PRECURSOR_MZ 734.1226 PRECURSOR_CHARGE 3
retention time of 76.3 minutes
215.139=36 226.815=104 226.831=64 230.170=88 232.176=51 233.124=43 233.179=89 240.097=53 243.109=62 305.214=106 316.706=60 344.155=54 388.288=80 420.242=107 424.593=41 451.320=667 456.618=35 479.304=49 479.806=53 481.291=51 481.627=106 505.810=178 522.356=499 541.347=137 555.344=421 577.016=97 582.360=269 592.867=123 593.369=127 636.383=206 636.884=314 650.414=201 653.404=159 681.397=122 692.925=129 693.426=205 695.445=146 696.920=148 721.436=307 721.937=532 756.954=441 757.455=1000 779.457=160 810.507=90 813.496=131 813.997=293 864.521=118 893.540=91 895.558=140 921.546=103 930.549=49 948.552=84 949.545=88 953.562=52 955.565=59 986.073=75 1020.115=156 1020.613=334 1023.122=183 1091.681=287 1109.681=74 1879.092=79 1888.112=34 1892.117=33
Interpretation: [+304.2071]-DGTK[+304.2071]VPVSLIMK[+304.2071]
Conf.: 99%
Mods: a TMTpro tag on the N-terminus, a TMTpro tag on K4 and a TMTpro tag on K12
Molecular formula: C81[13C]21H177N17[15N]6O26S
Theoretical neutral mass: 2199.3482 Da
Share of listed intensity explained: 26%
From protein: PtrB protein (ptrB, Q6MII2)
Protein positions: 442-453
Species: Bdellovibrio bacteriovorus
Precursor neutral mass: 2199.346 Da
Fragment annotation: 451.320 [y1+]; 555.344 [b5++]; 1091.681 [y7+]; 582.360 [y2+]; 505.810 [b4++]; 653.404 [b7++]; 696.920 [b8++]; 695.445 [y3+]; 895.558 [y5+]; 420.242 [b1+]; 305.214 [cleaved tag]; 1109.681 [b5+]

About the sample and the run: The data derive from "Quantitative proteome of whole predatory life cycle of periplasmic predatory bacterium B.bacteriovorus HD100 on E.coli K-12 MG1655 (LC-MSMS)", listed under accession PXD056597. The biological material was derived from Bdellovibrio bacteriovorus HD100. Conditions of this sample: strain: HD100 and K-12 MG1655; material: cell pellet; genotype: wild type; medium: Ca/HEPES buffer. Peptides were generated by digestion with trypsin. Tandem mass spectra were obtained on Orbitrap Fusion Lumos.